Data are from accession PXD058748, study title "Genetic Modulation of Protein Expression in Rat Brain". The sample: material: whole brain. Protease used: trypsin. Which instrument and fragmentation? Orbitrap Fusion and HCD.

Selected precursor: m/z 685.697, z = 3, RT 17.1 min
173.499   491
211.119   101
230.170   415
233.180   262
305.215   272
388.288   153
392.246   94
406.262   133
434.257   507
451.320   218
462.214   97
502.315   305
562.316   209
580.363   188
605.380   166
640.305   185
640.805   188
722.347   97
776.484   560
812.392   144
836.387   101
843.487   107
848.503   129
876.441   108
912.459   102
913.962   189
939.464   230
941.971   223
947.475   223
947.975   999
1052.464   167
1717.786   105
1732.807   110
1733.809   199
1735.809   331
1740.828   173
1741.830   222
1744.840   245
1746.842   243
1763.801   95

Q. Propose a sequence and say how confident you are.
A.
1) [+304.2071]-EQC[+57.0215]NSEARPVEK[+304.2071]	0.99

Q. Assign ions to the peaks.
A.
776.48 y_4
434.26 b_1
502.32 y_6++
305.22 tag ion
451.32 y_1
562.32 b_2
640.81 b_8++ iso1
580.36 y_2
640.31 b_8++
1052.46 b_6
406.26 a_1
836.39 b_4
722.35 b_3

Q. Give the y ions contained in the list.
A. y1, y2, y4 and y6.

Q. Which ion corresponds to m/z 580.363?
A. The peak at m/z 580.363 comes from y_2, that is, the last 2 residues (EK), charge 1+.

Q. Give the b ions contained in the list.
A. b1, b2, b3, b4, b6 and b8.